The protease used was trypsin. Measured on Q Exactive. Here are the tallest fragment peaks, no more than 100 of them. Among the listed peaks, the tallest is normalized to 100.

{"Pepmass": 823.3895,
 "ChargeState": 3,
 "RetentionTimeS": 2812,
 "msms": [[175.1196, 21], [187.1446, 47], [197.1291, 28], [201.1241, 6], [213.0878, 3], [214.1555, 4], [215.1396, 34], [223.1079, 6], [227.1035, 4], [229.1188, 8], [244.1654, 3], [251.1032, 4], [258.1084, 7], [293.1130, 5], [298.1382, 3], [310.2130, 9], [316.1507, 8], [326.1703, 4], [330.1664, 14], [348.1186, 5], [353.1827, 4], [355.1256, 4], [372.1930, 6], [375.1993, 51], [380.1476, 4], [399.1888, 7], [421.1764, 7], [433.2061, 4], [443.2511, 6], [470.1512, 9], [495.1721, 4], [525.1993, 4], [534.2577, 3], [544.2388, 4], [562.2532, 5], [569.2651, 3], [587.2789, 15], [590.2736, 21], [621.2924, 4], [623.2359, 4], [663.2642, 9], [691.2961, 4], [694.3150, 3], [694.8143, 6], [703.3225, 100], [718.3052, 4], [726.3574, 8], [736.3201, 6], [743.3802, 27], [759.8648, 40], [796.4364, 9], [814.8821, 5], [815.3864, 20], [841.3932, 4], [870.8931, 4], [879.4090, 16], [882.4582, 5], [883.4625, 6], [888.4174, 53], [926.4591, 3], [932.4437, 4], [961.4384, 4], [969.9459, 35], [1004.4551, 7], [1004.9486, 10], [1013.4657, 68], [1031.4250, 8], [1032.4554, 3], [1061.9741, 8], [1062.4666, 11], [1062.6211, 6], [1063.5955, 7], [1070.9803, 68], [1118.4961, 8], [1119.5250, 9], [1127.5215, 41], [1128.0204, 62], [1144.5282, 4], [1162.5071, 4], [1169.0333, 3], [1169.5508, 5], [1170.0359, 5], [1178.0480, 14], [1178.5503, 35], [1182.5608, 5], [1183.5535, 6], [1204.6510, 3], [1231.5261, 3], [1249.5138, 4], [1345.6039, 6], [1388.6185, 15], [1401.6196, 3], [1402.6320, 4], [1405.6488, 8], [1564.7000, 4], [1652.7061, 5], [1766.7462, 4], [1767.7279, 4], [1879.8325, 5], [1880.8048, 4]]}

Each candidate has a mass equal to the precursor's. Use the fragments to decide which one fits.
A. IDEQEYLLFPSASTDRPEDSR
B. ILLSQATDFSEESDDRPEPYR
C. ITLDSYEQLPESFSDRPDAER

C
b and y ions matched in the spectrum: 4 for A, 3 for B and 17 for C.

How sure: 0.99
Peaks accounted for:
175.12	y1 +R
375.20	y3 +AE
587.28	y5 +PD
743.38	y6 +R
372.19	y6^2+
590.27	y10^2+
1405.65	y12 +PE
703.32	y12^2+
759.86	y13^2+ +L
888.42	y15^2+ +EQ
969.95	y16^2+ +Y
1013.47	y17^2+ +S
1070.98	y18^2+ +D
1127.52	y19^2+ +L
1178.05	y20^2+ +T
215.14	b2 +IT
443.25	b4 +LD
569.27	y5-H2O
726.36	y6-NH3
1162.51	y10-NH3
1388.62	y12-NH3
694.32	y12-H2O^2+
694.81	y12-NH3^2+
814.88	y14-H2O^2+
815.39	y14-NH3^2+
879.41	y15-H2O^2+
961.44	y16-NH3^2+
1004.46	y17-H2O^2+
1004.95	y17-NH3^2+
1061.97	y18-H2O^2+
1062.47	y18-NH3^2+
1169.03	y20-H2O^2+
197.13	b2-H2O
310.21	b3-H2O
932.44	b8-H2O
187.14	a2
201.12	int LD-CO
213.09	int PD
223.11	int SY-CO
227.10	int PE
229.12	int LD
251.10	int SY
258.11	int EQ
293.11	int YE
298.14	int LDS-H2O
316.15	int LDS
330.17	int TLD
380.15	int SYE
421.18	int YEQ
495.17	int DSYE
534.26	int YEQL
663.26	int PESFSD
1128.02	y19^2+ isotope
1178.55	y20^2+ isotope